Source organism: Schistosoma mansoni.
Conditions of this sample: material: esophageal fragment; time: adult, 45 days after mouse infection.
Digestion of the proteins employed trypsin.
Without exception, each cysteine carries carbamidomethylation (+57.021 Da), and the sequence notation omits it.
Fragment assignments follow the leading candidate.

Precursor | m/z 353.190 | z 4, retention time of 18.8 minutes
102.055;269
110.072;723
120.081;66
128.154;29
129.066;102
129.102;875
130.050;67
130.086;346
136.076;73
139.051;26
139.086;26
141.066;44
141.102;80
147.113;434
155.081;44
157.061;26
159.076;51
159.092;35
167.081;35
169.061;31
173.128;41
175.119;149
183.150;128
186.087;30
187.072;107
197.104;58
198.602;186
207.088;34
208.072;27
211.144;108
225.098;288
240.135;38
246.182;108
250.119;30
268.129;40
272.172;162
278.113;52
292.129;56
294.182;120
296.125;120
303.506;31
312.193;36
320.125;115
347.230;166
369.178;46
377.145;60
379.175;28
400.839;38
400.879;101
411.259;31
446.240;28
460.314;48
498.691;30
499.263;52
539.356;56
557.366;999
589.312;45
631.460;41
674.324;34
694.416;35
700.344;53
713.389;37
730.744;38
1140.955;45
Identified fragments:
y1 +K 147.113
y2 +V 246.182
y3 +T 347.230
y4 +L 460.314
y5 +P 557.366
y1-H2O 129.102
y1-NH3 130.086
y5-H2O 539.356
int. PLT-H2O 294.182
int. PLT 312.193
int. PLTV 411.259
immonium E 102.055
immonium H 110.072
Possible peptides:
1. NEKGEASHPLTVK (prob. 99%)
Monoisotopic mass: 1408.7310 Da
Share of listed intensity explained: 56%
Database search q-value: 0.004
Measured neutral mass: 1408.731 Da
Order not shown by the fragments: N1-H8